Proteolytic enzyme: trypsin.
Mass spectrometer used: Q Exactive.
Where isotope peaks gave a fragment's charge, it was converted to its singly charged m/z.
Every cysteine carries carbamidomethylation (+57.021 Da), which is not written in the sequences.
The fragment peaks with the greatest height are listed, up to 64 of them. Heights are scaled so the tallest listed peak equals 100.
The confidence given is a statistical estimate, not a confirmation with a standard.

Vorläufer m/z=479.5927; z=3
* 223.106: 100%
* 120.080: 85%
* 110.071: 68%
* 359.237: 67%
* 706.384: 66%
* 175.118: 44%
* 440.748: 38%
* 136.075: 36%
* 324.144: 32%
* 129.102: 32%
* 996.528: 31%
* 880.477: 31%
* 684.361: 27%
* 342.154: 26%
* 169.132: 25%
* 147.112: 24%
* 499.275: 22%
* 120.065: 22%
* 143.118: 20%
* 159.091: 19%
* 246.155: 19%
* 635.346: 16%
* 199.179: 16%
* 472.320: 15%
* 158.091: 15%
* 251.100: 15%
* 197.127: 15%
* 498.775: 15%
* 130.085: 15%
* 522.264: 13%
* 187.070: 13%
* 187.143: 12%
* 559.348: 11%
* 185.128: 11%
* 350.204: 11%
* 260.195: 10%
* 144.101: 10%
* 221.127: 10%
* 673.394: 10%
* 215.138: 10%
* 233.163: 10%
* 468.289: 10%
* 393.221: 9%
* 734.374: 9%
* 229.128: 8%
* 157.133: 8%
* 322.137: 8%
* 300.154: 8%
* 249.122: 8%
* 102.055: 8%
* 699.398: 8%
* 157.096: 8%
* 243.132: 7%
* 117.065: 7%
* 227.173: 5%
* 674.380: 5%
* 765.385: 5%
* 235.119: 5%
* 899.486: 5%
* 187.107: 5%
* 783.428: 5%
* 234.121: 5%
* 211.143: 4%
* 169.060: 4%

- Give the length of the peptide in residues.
  Residue count: 13.

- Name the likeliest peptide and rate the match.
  {"VGFHPPENSLIAR": "99%"}

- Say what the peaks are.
  102.055 → imm E
110.071 → imm H
120.080 → imm F
129.102 → a2
157.096 → b2
158.091 → y1-NH3
175.118 → y1
229.128 → y2-NH3
246.155 → y2
342.154 → int GFH
359.237 → y3
472.320 → y4
498.775 → y9^2
559.348 → y5
673.394 → y6
899.486 → y8
996.528 → y9

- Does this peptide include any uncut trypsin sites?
  No.

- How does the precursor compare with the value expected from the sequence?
  The calculated m/z equals 479.5930; accordingly, the error equals -0.6 ppm.

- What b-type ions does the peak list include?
  b2.

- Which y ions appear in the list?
  y1, y2, y3, y4, y5, y6, y8 and y9.